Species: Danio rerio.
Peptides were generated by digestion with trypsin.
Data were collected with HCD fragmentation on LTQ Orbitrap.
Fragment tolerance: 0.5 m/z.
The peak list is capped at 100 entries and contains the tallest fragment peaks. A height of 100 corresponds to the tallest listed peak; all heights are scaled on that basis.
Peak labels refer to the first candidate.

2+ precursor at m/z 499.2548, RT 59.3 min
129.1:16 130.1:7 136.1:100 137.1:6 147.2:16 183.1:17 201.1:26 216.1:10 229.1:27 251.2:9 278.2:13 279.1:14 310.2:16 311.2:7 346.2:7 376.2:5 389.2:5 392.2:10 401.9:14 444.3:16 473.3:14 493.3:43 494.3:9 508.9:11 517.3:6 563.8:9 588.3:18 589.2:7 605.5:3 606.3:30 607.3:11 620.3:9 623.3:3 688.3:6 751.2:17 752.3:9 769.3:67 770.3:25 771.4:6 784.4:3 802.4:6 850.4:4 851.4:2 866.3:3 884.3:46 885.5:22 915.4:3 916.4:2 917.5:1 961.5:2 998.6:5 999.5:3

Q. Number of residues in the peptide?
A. Peptide length = 8 residues.

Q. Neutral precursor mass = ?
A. Take the m/z, subtract 1.00728, multiply what remains by 2, and you get 996.495 Da.

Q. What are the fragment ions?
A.
- 147.2: y1
- 278.2: y2
- 493.3: y4
- 606.3: y5
- 769.3: y6
- 884.3: y7
- 229.1: b2
- 392.2: b3
- 851.4: b7
- 129.1: y1-H2O
- 389.2: y3-NH3
- 588.3: y5-H2O
- 376.2: y6-H2O++
- 866.3: y7-H2O
- 201.1: a2
- 136.1: Y immonium
- 494.3: y4 isotope
- 607.3: y5 isotope
- 770.3: y6 isotope
- 885.5: y7 isotope

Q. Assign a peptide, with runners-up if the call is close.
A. LDYLSQMK
How sure: high